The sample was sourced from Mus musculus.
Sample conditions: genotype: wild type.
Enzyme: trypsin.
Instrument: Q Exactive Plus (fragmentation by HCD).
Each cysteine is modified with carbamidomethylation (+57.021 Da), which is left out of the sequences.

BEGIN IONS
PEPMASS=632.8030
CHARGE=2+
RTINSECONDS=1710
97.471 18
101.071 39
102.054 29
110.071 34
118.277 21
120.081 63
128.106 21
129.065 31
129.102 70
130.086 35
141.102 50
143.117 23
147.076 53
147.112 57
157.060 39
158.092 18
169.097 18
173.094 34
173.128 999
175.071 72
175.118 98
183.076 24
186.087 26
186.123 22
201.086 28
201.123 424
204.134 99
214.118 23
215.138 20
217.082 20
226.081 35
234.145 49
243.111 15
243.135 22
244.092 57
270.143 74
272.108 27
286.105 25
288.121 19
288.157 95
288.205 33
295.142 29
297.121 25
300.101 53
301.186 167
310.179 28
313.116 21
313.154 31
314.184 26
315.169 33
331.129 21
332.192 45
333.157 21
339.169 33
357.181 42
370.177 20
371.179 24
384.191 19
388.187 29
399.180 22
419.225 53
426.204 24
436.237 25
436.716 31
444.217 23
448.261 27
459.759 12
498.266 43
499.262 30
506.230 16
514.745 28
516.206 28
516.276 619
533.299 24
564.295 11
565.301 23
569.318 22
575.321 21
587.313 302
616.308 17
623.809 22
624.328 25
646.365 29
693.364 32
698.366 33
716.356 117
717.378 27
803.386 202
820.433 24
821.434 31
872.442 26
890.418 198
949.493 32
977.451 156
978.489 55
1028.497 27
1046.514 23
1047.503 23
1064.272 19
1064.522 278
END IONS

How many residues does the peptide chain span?
Residue count: 13.

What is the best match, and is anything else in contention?
SLSSSSEAPSQGK 99%

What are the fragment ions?
  173.128 a2+
  516.276 y5+
  201.123 b2+
  587.313 y6+
  803.386 y8+
  890.418 y9+
  977.451 y10+
  716.356 y7+
  204.134 y2+
  288.157 b3+
  270.143 b3-H2O+
  175.071 int. SS
  129.102 y1-H2O+
  147.112 y1+
  147.076 int. SS-CO
  419.225 y4+
  141.102 int. AP-CO
  332.192 y3+
  498.266 y5-H2O+
  101.071 imm. Q
  157.060 int. SS-H2O
  130.086 y1-NH3+
  315.169 y3-NH3+
  102.054 imm. E
  201.086 int. EA
  314.184 y3-H2O+
  186.087 int. QG
  183.076 int. EA-H2O
  186.123 y2-H2O+
  217.082 int. SE
  158.092 int. QG-CO
  169.097 int. AP

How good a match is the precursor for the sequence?
Calculated m/z: 632.8044; error: -2.2 ppm.

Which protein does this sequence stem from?
Enoyl-CoA delta isomerase 3, peroxisomal (Eci3, Q78JN3), residues 39 to 51; number of other genes with the same peptide: 1.

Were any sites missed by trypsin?
No site was missed.

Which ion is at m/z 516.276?
The peak at m/z 516.276 is assigned to y5+, which represents the last 5 residues (PSQGK), charge 1+.